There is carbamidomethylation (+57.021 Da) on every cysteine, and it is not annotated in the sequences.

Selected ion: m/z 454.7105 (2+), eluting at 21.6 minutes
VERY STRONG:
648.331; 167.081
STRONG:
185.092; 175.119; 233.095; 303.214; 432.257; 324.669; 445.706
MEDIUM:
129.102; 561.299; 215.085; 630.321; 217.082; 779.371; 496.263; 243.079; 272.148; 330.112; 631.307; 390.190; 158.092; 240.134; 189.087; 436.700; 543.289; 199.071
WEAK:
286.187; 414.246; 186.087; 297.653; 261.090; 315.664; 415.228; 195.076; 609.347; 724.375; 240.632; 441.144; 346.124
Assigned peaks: 158.09 y_1-NH3, 175.12 y_1, 189.09 int SE-CO, 199.07 int SE-H2O, 217.08 int SE, 233.10 a_2, 243.08 b_2-H2O, 261.09 b_2, 272.15 y_4-H2O++, 286.19 y_2-NH3, 303.21 y_2, 315.66 y_5-H2O++, 324.67 y_5++, 330.11 b_3-H2O, 346.12 int SEE, 390.19 y_6++, 414.25 y_3-H2O, 415.23 y_3-NH3, 432.26 y_3, 445.71 prec-H2O++, 543.29 y_4-H2O, 561.30 y_4, 630.32 y_5-H2O, 631.31 y_5-NH3, 648.33 y_5, 779.37 y_6
Hits:
- EMSEEKR [0.99]
Modifications: none
Formula: C35H61N11O15S
Explained intensity: 68%
Observed mass: 907.406 Da
Residues the ladder does not order: none

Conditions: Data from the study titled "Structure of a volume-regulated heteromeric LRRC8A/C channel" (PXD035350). Species in the dataset: Homo sapiens and Mus musculus. enzyme=trypsin. Data were collected on Orbitrap Exploris 480.